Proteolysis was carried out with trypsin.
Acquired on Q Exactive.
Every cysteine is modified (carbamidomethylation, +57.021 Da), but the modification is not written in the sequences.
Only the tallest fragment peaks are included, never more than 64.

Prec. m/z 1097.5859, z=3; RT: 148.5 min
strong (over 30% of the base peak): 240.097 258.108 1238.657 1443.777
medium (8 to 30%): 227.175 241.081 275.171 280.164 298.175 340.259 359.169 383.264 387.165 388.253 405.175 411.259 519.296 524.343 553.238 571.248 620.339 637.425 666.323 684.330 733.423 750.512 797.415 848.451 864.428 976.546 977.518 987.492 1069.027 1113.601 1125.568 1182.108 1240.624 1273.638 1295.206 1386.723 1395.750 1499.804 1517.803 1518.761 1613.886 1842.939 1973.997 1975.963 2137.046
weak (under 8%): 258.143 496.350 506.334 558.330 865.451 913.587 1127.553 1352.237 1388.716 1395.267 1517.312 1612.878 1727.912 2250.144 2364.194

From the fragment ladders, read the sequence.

Converting the precursor at m/z 1097.5859 (3+) to neutral mass gives 3289.736 Da.

y series, C-terminal end first, starting from the mass of water plus a proton (19.018):
y2 275.171: +256.153 = a gap that may be K + Q (this step gives no order)
y3 388.253: +113.082 = L/I
y4 519.296: +131.043 = M
y5 620.339: +101.043 = T
y6 733.423: +113.084 = L/I
y7 848.451: +115.028 = D
y8 976.546: +128.095 = K
y9 1113.601: +137.055 = H
y10 1273.638: +160.037 = C(+57.02)
y11 1386.723: +113.085 = L/I
y12 1499.804: +113.081 = L/I
y13 1612.878: +113.074 = L/I
y14 1727.912: +115.034 = D
y15 1842.939: +115.027 = D
y16 1973.997: +131.058 = M
y17 2137.046: +163.049 = Y
y18 2250.144: +113.098 = L/I
From the last y ion up to MH+: 1040.60 = an open gap

Series: b; read from: N-terminus; start: a proton (1.007):
b2 258.108: +257.101 = a gap that may be A + W, or C(+57.02) + P, or E + Q (this step gives no order)
b3 405.175: +147.067 = F

Between the cleavages of b 405.175 and y 2250.144, by the precursor mass: 636.43 = an open gap

What the steps support is [gap 257.101]F[gap 636.43]LYMDDLLLCHKDLTML[gap 256.153]; they leave the rest open. Leu and Ile weigh the same, so both are written L.

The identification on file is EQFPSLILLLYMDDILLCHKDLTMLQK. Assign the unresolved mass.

EQ weighs 257.101, for the gap of 257.101.
PSLILL weighs 636.421, for the gap of 636.43.
QK weighs 256.154, for the gap of 256.153.
The peptide's calculated mass is 3289.716 Da.

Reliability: 99%
Marked peaks: y2 275.171, y3 388.253, y4 519.296, y5 620.339, y6 733.423, y7 848.451, y8 976.546, y9 1113.601, y10 1273.638, y11 1386.723, y12 1499.804, y13 1612.878, y14 1727.912, y15 1842.939, y16 1973.997, y16^2 987.492, y17 2137.046, y17^2 1069.027, y18 2250.144, y18^2 1125.568, y19^2 1182.108, y20^2 1238.657, y21^2 1295.206, y23^2 1395.267, y24^2 1443.777, y25^2 1517.312, b2 258.108, b3 405.175, y2-NH3 258.143, b2-H2O 240.097, b2-NH3 241.081, b3-H2O 387.165, b5-H2O 571.248, b6-H2O 684.330, b7-H2O 797.415, int(LI) 227.175, int(PSL-H2O) 280.164, int(PSL) 298.175, int(LIL) 340.259, int(PSLI) 411.259, int(PSLIL) 524.343, int(PSLILL) 637.425, y25^2 isotope 1517.803, y13 isotope 1613.886